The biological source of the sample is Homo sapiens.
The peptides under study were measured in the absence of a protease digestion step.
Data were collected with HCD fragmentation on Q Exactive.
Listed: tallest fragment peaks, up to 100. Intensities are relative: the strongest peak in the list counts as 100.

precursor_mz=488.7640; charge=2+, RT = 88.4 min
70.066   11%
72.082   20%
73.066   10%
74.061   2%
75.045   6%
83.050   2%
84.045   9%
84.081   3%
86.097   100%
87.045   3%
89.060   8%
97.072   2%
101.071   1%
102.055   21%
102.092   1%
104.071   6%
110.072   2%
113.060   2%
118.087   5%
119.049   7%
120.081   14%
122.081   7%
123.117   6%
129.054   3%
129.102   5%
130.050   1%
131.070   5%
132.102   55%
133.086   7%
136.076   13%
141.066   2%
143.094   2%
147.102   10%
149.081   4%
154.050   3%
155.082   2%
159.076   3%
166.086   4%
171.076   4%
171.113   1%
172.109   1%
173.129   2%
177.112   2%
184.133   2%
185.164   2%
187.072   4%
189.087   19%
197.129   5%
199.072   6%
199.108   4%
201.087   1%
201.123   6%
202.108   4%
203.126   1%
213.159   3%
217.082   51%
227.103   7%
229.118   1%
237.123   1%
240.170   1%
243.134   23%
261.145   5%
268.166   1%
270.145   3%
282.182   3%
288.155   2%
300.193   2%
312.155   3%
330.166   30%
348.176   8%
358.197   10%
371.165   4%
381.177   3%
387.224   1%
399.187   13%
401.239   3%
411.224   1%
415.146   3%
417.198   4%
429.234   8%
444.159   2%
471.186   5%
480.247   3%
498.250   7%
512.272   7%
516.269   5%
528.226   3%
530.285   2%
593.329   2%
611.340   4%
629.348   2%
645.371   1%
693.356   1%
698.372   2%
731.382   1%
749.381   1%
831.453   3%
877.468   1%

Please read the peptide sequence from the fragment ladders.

The 2+ precursor at m/z 488.7640 corresponds to a neutral mass of 975.513 Da.

y ladder as read from the C-terminus, with water plus a proton (19.018) as the base:
y1 132.102: +113.084 = L/I
y2 261.145: +129.043 = E
y3 348.176: +87.031 = S
From the end of the y ladder to the whole peptide (MH+): 628.34 = a gap (residues unknown)

The b series goes from the N-terminus, and its starting value is a proton (1.007):
b2 217.082: +216.075 = possibly C + L/I, or D + T, or E + S (order not shown)
b3 330.166: +113.084 = L/I
b4 429.234: +99.068 = V
b5 516.269: +87.035 = S
b6 629.348: +113.079 = L/I
Whole peptide (MH+, less water) minus the last b ion: 329.16 = a gap (residues unknown)

These singly charged ions give only part of the sequence: (216.075 Da)LVSLSEL. Mass does not tell L from I, so L stands for either.

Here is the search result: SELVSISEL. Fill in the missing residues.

216.075 = SE (calculated 216.075)
Calculated mass 975.512 Da; observed 975.513 Da.

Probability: 99%
Annotation:
* 72.082 = Imm-V
* 84.045 = Imm-E-H2O
* 86.097 = Imm-L/I
* 102.055 = Imm-E
* 132.102 = y1
* 173.129 = int(SI-CO)
* 185.164 = int(LV-CO)
* 189.087 = a2
* 199.072 = b2-H2O
* 201.123 = int(SI)
* 213.159 = int(LV)
* 217.082 = b2
* 243.134 = y2-H2O
* 261.145 = y2
* 270.145 = int(SIS-H2O)
* 282.182 = int(LVS-H2O)
* 288.155 = int(SIS)
* 300.193 = int(LVS)
* 312.155 = b3-H2O
* 330.166 = b3
* 348.176 = y3
* 387.224 = int(VSIS)
* 401.239 = a4
* 411.224 = b4-H2O
* 417.198 = int(SISE)
* 429.234 = b4
* 480.247 = parent-NH3^2+
* 498.250 = b5-H2O
* 516.269 = b5
* 530.285 = y5-H2O
* 611.340 = b6-H2O
* 629.348 = b6
* 698.372 = b7-H2O